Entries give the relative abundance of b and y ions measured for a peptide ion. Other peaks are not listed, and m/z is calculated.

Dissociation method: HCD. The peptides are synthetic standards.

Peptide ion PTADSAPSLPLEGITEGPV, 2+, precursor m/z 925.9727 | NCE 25
(215.139; 46) [y2]
(272.160; 29) [y3]
(385.172; 13) [b4]
(401.203; 7) [y4]
(472.204; 2) [b5]
(502.251; 18) [y5]
(543.241; 23) [b6]
(672.356; 8) [y7]
(727.326; 3) [b8]
(801.399; 7) [y8]
(840.410; 55) [b9]
(1011.536; 100) [y10]
(1050.547; 3) [b11]
(1179.589; 10) [b12]
(1236.611; 3) [b13]
(1308.705; 30) [y13]
(1349.695; 14) [b14]
(1450.742; 6) [b15]
(1579.785; 8) [b16]
(1636.807; 9) [b17]

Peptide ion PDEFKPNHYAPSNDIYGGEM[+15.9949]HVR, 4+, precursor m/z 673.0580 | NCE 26
(175.119; 5) [y1]
(213.087; 8) [b2]
(274.187; 2) [y2]
(342.130; 7) [b3]
(372.677; 5) [y6^2]
(401.187; 16) [y7^2]
(411.246; 2) [y3]
(482.719; 33) [y8^2]
(483.227; 15) [b8^2]
(489.198; 5) [b4]
(497.561; 2) [y13^3]
(538.239; 40) [b14^3]
(539.261; 5) [y9^2]
(558.282; 4) [y4]
(564.759; 12) [b9^2]
(600.278; 30) [b10^2]
(617.293; 3) [b5]
(648.804; 2) [b11^2]
(691.646; 4) [y18^3]
(692.320; 4) [b12^2]
(714.346; 2) [b6]
(734.345; 1) [y19^3]
(744.346; 9) [y6]
(745.838; 28) [y13^2]
(749.341; 8) [b13^2]
(781.357; 19) [y14^2]
(783.367; 4) [y20^3]
(801.367; 44) [y7]
(806.015; 2) [b21^3]
(806.855; 100) [b14^2]
(826.382; 6) [y21^3]
(839.038; 1) [b22^3]
(862.888; 5) [y15^2]
(863.397; 41) [b15^2]
(864.724; 9) [y22^3]
(944.929; 4) [b16^2]
(964.431; 42) [y8]
(965.448; 16) [b8]
(973.439; 2) [b17^2]
(1077.515; 2) [y9]
(1128.511; 2) [b9]
(1199.548; 8) [b10]

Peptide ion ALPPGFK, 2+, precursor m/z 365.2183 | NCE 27
(147.113; 20) [y1]
(185.128; 2) [b2]
(224.631; 2) [y4^2]
(282.181; 20) [b3]
(294.181; 9) [y2]
(351.203; 8) [y3]
(436.255; 6) [b5]
(448.255; 100) [y4]
(583.324; 2) [b6]

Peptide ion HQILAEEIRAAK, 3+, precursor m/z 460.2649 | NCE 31
(147.113; 54) [y1]
(218.150; 4) [y2]
(246.650; 6) [b4^2]
(266.125; 82) [b2]
(279.690; 40) [y5^2]
(289.187; 5) [y3]
(344.211; 15) [y6^2]
(379.209; 100) [b3]
(408.732; 12) [y7^2]
(444.251; 29) [y8^2]
(445.288; 21) [y4]
(492.293; 58) [b4]
(500.793; 27) [y9^2]
(545.804; 18) [b9^2]
(557.335; 24) [y10^2]
(558.372; 50) [y5]
(563.330; 44) [b5]
(581.322; 18) [b10^2]
(616.841; 34) [b11^2]
(621.364; 17) [y11^2]
(687.415; 64) [y6]
(692.373; 25) [b6]
(816.457; 65) [y7]
(821.415; 50) [b7]
(887.495; 88) [y8]
(1000.579; 42) [y9]

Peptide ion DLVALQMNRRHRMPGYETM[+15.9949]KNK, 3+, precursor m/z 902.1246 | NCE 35
(147.113; 34) [y1]
(229.118; 72) [b2]
(261.156; 100) [y2]
(328.187; 35) [b3]
(389.251; 13) [y3]
(399.224; 20) [b4]
(599.330; 14) [b10^2]
(745.910; 11) [b12^2]
(832.411; 92) [y13^2]
(1034.520; 16) [b17^2]

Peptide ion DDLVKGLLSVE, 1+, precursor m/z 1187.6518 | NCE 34
(148.060; 1) [y1]
(231.061; 9) [b2]
(247.129; 1) [y2]
(334.161; 1) [y3]
(344.145; 100) [b3]
(443.214; 35) [b4]
(447.245; 1) [y4]
(571.309; 6) [b5]
(617.350; 1) [y6]
(628.330; 35) [b6]
(741.414; 34) [b7]
(745.445; 31) [y7]
(844.514; 4) [y8]
(854.498; 14) [b8]
(941.530; 6) [b9]
(957.598; 2) [y9]
(1040.599; 4) [b10]
(1072.625; 1) [y10]

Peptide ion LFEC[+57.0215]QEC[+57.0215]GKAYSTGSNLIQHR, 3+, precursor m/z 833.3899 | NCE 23
(175.119; 18) [y1]
(261.160; 45) [b2]
(312.178; 19) [y2]
(390.202; 17) [b3]
(440.236; 20) [y3]
(462.754; 9) [y8^2]
(513.278; 12) [y9^2]
(550.233; 7) [b4]
(553.320; 24) [y4]
(556.794; 18) [y10^2]
(612.263; 23) [b10^2]
(638.326; 7) [y11^2]
(666.405; 13) [y5]
(678.292; 13) [b5]
(693.794; 11) [b11^2]
(766.402; 16) [y14^2]
(780.448; 9) [y6]
(807.334; 15) [b6]
(846.418; 49) [y15^2]
(867.480; 14) [y7]
(910.939; 50) [y16^2]
(916.883; 10) [b16^2]
(924.501; 30) [y8]
(973.425; 18) [b17^2]
(974.968; 28) [y17^2]
(1025.549; 21) [y9]
(1054.984; 73) [y18^2]
(1112.581; 27) [y10]
(1119.505; 100) [y19^2]
(1152.481; 8) [b9]
(1193.039; 17) [y20^2]
(1275.644; 7) [y11]
(1386.582; 11) [b11]